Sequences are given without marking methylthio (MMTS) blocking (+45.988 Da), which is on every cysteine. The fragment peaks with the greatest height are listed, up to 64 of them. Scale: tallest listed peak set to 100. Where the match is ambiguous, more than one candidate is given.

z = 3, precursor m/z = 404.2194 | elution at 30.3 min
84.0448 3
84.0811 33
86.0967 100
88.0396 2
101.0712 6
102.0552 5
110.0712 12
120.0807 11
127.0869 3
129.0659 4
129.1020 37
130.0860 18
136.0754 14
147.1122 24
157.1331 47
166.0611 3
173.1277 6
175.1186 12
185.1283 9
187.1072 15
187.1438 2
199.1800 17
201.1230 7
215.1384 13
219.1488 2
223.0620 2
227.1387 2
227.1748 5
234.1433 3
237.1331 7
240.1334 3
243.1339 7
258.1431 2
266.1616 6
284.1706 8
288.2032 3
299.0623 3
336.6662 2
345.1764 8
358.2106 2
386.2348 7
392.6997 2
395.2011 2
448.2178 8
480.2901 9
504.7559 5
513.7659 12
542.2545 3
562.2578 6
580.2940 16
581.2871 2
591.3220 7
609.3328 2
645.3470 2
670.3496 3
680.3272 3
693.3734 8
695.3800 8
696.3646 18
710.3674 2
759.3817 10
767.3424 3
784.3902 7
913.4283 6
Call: ALLENKEEHK
Est. probability: 99%
Monoisotopic mass: 1209.6354 Da
Backbone bonds with an ion: 7 of 9
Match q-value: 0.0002
Protein match: Nucleoporin NUP157 (NUP157, P40064)
Protein positions: 528-537
Organism: Saccharomyces cerevisiae
Neutral mass: 1209.636 Da
Order not fixed by the main ion series: A1-L2
Fragment matches:
  147.11 y1
  284.17 y2
  542.25 y4
  670.35 y5
  784.39 y6
  392.70 y6(2+)
  913.43 y7
  513.77 y8(2+)
  185.13 b2
  129.10 y1-H2O
  130.09 y1-NH3
  266.16 y2-H2O
  395.20 y3-H2O
  448.22 y7-H2O(2+)
  504.76 y8-H2O(2+)
  157.13 a2
  199.18 int LL-CO
  215.14 int LE-CO
  227.17 int LL
  240.13 int KE-H2O
  243.13 int LE
  258.14 int KE
  84.04 E-H2O immonium
  84.08 K-NH3 immonium
  86.10 L/I immonium
  102.06 E immonium
  110.07 H immonium

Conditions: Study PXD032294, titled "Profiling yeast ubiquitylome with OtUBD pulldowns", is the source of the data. The sample was prepared from Saccharomyces cerevisiae. Sample details: material: whole cell lysate, affinity pulldown eluate; medium: YPD; time: mid-exponential phase. The peptides result from digestion with trypsin. The data come from Q Exactive.